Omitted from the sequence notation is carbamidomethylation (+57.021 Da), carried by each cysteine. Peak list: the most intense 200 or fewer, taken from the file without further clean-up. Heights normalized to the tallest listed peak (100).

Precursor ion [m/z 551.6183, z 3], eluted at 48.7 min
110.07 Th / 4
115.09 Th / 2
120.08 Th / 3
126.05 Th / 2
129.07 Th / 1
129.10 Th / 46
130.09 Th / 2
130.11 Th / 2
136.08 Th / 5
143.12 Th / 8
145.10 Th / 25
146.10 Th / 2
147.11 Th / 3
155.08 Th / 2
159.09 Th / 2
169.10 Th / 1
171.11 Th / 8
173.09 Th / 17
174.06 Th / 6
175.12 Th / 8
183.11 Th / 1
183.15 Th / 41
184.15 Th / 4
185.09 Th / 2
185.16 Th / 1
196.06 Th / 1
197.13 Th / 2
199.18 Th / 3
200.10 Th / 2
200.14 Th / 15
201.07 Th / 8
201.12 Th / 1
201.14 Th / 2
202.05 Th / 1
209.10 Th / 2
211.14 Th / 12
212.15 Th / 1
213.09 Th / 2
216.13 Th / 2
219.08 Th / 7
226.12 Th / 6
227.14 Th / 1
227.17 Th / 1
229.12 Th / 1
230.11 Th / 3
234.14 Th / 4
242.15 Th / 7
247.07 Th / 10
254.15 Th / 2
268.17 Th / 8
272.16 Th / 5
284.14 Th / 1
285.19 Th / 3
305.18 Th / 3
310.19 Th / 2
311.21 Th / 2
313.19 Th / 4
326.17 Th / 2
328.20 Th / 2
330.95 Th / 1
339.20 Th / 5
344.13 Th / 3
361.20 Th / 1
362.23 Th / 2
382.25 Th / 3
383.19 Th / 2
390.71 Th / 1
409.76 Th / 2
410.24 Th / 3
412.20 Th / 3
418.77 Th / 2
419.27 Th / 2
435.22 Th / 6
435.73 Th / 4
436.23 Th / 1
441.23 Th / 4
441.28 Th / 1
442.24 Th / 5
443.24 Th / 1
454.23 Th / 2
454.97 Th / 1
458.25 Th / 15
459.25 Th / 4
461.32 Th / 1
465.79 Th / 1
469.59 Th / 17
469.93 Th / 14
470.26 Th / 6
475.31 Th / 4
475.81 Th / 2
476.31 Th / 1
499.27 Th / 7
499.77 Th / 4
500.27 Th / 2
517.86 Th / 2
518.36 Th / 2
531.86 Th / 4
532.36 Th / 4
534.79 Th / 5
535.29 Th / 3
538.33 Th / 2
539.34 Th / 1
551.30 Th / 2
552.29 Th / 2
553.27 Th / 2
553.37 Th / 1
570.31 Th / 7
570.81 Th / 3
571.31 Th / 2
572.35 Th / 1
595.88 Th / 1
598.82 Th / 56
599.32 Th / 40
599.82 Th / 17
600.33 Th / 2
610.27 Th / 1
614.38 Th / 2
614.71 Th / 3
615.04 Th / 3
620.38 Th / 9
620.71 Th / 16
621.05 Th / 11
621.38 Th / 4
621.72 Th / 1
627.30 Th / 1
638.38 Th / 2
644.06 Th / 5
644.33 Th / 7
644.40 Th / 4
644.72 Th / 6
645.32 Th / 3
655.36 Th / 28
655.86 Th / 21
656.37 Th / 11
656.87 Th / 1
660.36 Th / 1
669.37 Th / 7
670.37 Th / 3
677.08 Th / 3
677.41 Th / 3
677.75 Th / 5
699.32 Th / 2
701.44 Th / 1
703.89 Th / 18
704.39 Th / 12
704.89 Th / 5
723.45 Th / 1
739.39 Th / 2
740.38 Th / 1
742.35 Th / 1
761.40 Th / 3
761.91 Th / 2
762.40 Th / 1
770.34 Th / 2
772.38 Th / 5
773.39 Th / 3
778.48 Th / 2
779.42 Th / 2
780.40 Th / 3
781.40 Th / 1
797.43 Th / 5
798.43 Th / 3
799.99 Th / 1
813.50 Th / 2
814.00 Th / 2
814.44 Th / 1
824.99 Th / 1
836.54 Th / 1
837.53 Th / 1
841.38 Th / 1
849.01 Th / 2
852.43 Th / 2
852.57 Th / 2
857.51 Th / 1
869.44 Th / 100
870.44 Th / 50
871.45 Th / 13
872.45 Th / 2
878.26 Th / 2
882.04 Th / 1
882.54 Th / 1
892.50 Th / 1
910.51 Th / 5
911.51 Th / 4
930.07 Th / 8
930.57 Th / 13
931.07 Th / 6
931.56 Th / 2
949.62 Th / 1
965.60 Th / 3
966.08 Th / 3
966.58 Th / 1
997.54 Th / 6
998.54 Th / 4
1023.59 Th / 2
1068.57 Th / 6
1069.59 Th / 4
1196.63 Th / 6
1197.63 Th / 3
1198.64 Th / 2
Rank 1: MDPLGAAKPQWPWR
Posterior probability: 99%
Runners-up: none in contention
PTMs: none | Formula: C77H113N21O18S | Calculated monoisotopic mass: 1651.8293 Da | Intensity explained: 63% | Backbone bonds with an ion: 13 of 13 | Precursor neutral mass: 1651.833 Da
Fragment annotation: 129.07 internal GA, 143.12 internal LG-CO, 159.09 immonium W, 171.11 internal LG, 175.12 y1, 183.15 internal PL-CO, 184.15 internal PL-CO M+1, 185.09 internal DP-CO, 200.10 internal GAA, 200.14 internal AK, 201.14 internal AK M+1, 211.14 internal PL, 212.15 internal PL M+1, 213.09 internal DP, 219.08 a2, 226.12 internal PQ, 242.15 internal LGA, 247.07 b2, 268.17 internal PLG, 284.14 internal WP, 313.19 internal LGAA, 326.17 internal DPL, 328.20 internal GAAK, 339.20 internal PLGA, 344.13 b3, 361.20 y2, 383.19 internal DPLG, 412.20 internal PQW, 435.22 y6++, 435.73 y6++ M+1, 436.23 y6++ M+2, 441.23 b9++, 458.25 y3, 459.25 y3 M+1, 469.59 y12+++, 469.93 y12+++ M+1, 470.26 y12+++ M+2, 499.27 y7++, 499.77 y7++ M+1, 500.27 y7++ M+2, 534.79 y8++, 535.29 y8++ M+1, 538.33 internal PLGAAK, 570.31 y9++, 570.81 y9++ M+1, 571.31 y9++ M+2, 598.82 y10++, 599.32 y10++ M+1, 599.82 y10++ M+2, 600.33 y10++ M+3, 627.30 y4-NH3, 644.33 y4, 655.36 y11++, 655.86 y11++ M+1, 656.37 y11++ M+2, 656.87 y11++ M+3, 703.89 y12++, 704.39 y12++ M+1, 704.89 y12++ M+2, 761.40 y13++, 761.91 y13++ M+1, 762.40 y13++ M+2, 772.38 y5, 773.39 y5 M+1, 869.44 y6, 870.44 y6 M+1, 871.45 y6 M+2, 872.45 y6 M+3, 997.54 y7, 998.54 y7 M+1, 1068.57 y8, 1196.63 y10, 1197.63 y10 M+1, 1198.64 y10 M+2

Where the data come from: The sample comes from Homo sapiens. The digestion used trypsin. Fragmentation | HCD.